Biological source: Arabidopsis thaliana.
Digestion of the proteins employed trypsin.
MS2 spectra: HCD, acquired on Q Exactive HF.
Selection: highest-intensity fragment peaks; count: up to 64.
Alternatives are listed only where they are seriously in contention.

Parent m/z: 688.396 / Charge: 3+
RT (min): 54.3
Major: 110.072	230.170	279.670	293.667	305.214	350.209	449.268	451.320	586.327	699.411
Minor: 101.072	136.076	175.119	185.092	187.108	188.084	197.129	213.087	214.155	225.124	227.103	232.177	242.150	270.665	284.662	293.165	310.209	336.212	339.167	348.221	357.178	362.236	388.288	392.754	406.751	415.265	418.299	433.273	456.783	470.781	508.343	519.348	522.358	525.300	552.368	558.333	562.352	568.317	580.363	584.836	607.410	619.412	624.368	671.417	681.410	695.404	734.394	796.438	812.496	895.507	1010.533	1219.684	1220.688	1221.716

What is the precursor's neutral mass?
2062.166 Da [(m/z − 1.00728) × 3].

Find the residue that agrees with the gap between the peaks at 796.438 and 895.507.
A residue mass of 99.068, that of valine (V), matches the observed gap of 99.069.

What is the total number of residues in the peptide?
Residue count: 13.

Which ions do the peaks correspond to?
451.320 = y1 | 580.363 = y2 | 681.410 = y3 | 796.438 = y4 | 895.507 = y5 | 1010.533 = y6 | 362.236 = b1 | 449.268 = b2 | 586.327 = b3 | 293.667 = b3^2 | 699.411 = b4 | 350.209 = b4^2 | 812.496 = b5 | 406.751 = b5^2 | 470.781 = b6^2 | 584.836 = b8^2 | 562.352 = y2-H2O | 568.317 = b3-H2O | 284.662 = b3-H2O^2 | 558.333 = a3 | 671.417 = a4 | 214.155 = internal IQ-CO | 242.150 = internal IQ | 357.178 = internal QID | 101.072 = immonium Q | 110.072 = immonium H | 305.214 = whole tag

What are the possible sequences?
(+304.21)-GSHIIQIDVDTEK(+304.21)
ID confidence: very strong, 99%

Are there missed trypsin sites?
None.